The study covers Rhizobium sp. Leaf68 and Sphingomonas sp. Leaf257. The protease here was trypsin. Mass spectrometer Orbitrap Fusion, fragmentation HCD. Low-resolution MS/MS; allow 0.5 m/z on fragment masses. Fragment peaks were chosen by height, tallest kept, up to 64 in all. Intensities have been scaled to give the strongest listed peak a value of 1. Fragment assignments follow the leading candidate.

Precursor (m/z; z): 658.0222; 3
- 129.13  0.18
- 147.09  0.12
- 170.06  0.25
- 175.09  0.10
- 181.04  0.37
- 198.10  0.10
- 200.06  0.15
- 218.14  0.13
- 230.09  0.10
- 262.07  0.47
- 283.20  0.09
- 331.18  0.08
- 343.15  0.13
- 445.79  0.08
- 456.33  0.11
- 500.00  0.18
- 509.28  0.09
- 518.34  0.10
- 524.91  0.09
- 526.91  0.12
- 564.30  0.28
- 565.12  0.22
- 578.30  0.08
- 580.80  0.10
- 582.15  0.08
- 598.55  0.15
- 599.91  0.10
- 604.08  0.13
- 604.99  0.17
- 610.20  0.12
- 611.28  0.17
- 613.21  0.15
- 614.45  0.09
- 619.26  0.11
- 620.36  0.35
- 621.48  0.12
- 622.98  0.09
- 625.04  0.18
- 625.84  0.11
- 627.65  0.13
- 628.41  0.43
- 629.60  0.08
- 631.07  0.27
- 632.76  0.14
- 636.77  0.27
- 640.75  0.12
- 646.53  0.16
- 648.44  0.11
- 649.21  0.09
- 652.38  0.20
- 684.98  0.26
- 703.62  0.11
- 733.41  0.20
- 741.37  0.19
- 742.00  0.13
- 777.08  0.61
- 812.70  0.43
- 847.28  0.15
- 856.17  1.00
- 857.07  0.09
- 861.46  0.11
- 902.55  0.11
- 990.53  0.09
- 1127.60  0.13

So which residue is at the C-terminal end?
Lysine, i.e. K.

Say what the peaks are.
m/z 147.09: y1+ +K
m/z 218.14: y2+ +A
m/z 620.36: y6+
m/z 733.41: y7+ +I
m/z 861.46: y8+ +Q
m/z 990.53: y9+ +E
m/z 1127.60: y10+ +H
m/z 564.30: y10++
m/z 628.41: y11++ +K
m/z 684.98: y12++ +I
m/z 741.37: y13++ +L
m/z 777.08: y14++ +A
m/z 812.70: y15++ +A
m/z 856.17: y16++ +S
m/z 262.07: b2+ +NM[+15.9949]
m/z 129.13: y1-H2O+
m/z 200.06: y2-H2O+
m/z 331.18: b3-H2O+
m/z 652.38: p-H2O+++
m/z 621.48: y6+ 13C

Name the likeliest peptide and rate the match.
NM[+15.9949]SAALIKHEQITTTVAK, 0.99

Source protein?
Large ribosomal subunit protein bL17 (rplQ, A0A7Y7QWH5, Sphingomonas sanguinis), residues 23 to 40.

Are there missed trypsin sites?
Total missed: 1 (after K8).

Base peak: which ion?
m/z 856.17 is labelled y16++, which refers to the last 16 residues (SAALIKHEQITTTVAK), charge 2+.

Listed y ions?
y1, y2, y6, y7, y8, y9, y10, y11, y12, y13, y14, y15 and y16.